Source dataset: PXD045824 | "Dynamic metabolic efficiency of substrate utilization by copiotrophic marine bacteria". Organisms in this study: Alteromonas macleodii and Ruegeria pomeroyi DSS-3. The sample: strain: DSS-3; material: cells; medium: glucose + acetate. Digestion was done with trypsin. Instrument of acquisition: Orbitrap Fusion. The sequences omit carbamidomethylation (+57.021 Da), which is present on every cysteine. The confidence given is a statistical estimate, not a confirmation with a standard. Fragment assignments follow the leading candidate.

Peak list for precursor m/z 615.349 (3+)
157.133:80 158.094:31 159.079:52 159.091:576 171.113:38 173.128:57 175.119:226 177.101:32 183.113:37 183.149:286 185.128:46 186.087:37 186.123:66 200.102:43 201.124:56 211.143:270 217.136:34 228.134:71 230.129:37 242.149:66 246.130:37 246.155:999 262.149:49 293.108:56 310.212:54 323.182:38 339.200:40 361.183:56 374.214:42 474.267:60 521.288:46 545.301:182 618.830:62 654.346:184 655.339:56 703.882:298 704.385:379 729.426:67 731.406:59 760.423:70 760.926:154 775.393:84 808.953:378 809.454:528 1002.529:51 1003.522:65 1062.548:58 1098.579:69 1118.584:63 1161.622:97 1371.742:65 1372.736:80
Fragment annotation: 175.119 (y1 +R); 246.155 (y2 +A); 361.183 (y3 +D); 474.267 (y4 +L); 545.301 (y5 +A); 729.426 (y7 +LA); 618.830 (y12^2+); 654.346 (y13^2+ +A); 703.882 (y14^2+ +V); 760.423 (y15^2+ +L); 808.953 (y16^2+ +P); 228.134 (b3 +AGV); 1002.529 (b11); 158.094 (y1-NH3); 1161.622 (y11-H2O); 157.133 (LA-CO internal); 171.113 (VA internal); 173.128 (IS-CO internal); 183.113 (IS-H2O internal); 183.149 (PL-CO internal); 185.128 (LA internal); 201.124 (IS internal); 211.143 (PL internal); 242.149 (AGI internal); 310.212 (VPL internal); 704.385 (y14^2+ iso1); 809.454 (y16^2+ iso1)
Top candidate: AGVPLVAGISDLLAALDAR with a sodium ion in place of a proton (+21.982 Da); the site is not settled (confidence 0.90)
Source protein: HAD-superfamily hydrolase, subfamily IA, variant 1 (SPO3762, Q5LM01)